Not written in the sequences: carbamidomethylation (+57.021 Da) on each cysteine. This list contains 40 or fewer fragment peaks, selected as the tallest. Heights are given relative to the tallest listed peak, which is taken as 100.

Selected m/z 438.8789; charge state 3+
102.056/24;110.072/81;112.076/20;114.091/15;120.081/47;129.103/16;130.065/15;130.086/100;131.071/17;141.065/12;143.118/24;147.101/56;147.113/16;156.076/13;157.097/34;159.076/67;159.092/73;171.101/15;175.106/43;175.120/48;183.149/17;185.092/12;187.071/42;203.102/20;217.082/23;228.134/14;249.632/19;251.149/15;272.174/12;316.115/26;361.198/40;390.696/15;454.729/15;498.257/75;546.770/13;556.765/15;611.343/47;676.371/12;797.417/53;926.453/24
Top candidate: TTDAEWLHWR
P(correct): 99%
Next best: none in contention
PTMs: none; Formula: C60H83N17O17; Mass error: -0.3 ppm; Matched intensity: 62%; Bond coverage: 7 of 9; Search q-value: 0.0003; Stretches of unproven order: D3-A4
Fragment assignments:
Imm-E: 102.056
Imm-H: 110.072
int(DA-CO): 159.076
Imm-W: 159.092
a2: 175.106
y1: 175.120
b2-H2O: 185.092
int(DA): 187.071
b2: 203.102
int(TD): 217.082
y3 2+: 249.632
int(LH): 251.149
int(DAE): 316.115
y2: 361.198
y5-NH3 2+: 390.696
y6-H2O 2+: 454.729
y3: 498.257
y8 2+: 556.765
y4: 611.343
y5: 797.417
y6: 926.453

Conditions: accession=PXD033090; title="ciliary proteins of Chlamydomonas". The material is from Chlamydomonas reinhardtii. The study asks how different transition zone proteins control the protein composition of cilia in Chlamydomonas reinhardtii. Cilia were isolated from wild type and three transition zone mutants (tctn1, cep290, nphp4) and profiled by label-free proteomics. Experimental condition: strain: 21gr (CC-1690, mt+); genotype: wild type; material: cilia. The proteins had been digested by trypsin. Note that the data were acquired on Q Exactive HF with HCD fragmentation.